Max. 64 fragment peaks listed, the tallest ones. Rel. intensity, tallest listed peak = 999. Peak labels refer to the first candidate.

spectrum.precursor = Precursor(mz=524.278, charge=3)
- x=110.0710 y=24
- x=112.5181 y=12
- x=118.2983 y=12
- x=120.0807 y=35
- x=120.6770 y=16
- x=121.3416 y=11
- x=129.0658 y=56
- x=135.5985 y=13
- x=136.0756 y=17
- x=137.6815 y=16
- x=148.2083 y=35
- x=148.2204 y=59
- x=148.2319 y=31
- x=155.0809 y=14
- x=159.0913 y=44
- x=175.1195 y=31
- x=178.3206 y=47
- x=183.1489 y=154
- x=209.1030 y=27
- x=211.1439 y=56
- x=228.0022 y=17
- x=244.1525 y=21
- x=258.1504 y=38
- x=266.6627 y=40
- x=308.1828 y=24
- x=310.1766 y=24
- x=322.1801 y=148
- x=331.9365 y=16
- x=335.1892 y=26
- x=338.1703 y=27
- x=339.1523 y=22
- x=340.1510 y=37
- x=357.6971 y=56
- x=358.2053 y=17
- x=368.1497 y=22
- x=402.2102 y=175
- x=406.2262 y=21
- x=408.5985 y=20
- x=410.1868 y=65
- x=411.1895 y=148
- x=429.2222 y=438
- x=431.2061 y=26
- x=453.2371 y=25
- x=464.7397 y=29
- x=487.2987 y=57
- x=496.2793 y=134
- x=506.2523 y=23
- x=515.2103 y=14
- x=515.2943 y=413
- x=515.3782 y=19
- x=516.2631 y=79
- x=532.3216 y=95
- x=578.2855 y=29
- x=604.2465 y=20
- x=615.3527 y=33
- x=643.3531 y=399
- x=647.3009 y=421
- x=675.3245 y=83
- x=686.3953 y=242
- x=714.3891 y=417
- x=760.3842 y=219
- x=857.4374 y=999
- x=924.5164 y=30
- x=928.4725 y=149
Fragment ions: 175.12 [y1], 516.26 [y3], 647.30 [y4], 760.38 [y5], 857.44 [y6], 429.22 [y6(2+)], 928.47 [y7], 464.74 [y7(2+)], 402.21 [b4], 515.29 [b5], 258.15 [b5(2+)], 643.35 [b6], 322.18 [b6(2+)], 714.39 [b7], 357.70 [b7(2+)], 406.23 [b8(2+)], 487.30 [a5], 686.40 [a7], 183.15 [internal-PI-28], 211.14 [internal-PI]
Likeliest peptide: RTSGLQAPIMC[Nethylmaleimide]LR
Conf.: very high, 99%
Theoretical neutral mass: 1569.8120 Da; Matched intensity: 75%; Residues whose order the peaks leave open: R1-G4, C11-L12

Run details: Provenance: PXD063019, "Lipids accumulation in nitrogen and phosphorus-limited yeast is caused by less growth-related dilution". Species in the dataset: Yarrowia lipolytica and Rhodotorula toruloides. Proteolysis: trypsin. Dissociation method: HCD.